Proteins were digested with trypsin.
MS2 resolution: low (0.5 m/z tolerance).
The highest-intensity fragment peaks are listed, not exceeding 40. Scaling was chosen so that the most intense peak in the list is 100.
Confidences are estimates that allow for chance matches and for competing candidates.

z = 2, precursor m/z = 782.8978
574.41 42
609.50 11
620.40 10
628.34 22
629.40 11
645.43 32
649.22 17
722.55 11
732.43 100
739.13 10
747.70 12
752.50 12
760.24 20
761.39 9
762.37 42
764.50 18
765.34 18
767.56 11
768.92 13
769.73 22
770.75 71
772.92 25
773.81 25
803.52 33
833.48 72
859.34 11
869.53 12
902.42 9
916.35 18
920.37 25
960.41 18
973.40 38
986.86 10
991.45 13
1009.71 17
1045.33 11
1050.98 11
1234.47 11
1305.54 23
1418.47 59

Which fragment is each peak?
- y5, 574.41
- y6-NH3, 628.34
- y6-NH3 13C, 629.40
- y6, 645.43
- b6, 649.22
- y7, 732.43
- b7, 762.37
- parent-H2O++, 773.81
- y8, 803.52
- b8, 833.48
- b9-H2O, 902.42
- y9, 916.35
- b9, 920.37
- b10-H2O, 973.40
- b10, 991.45
- y10, 1045.33
- b12, 1234.47
- b13, 1305.54
- b14, 1418.47

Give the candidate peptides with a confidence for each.
DAVYAEIASANEALK
Confidence in the match: 99%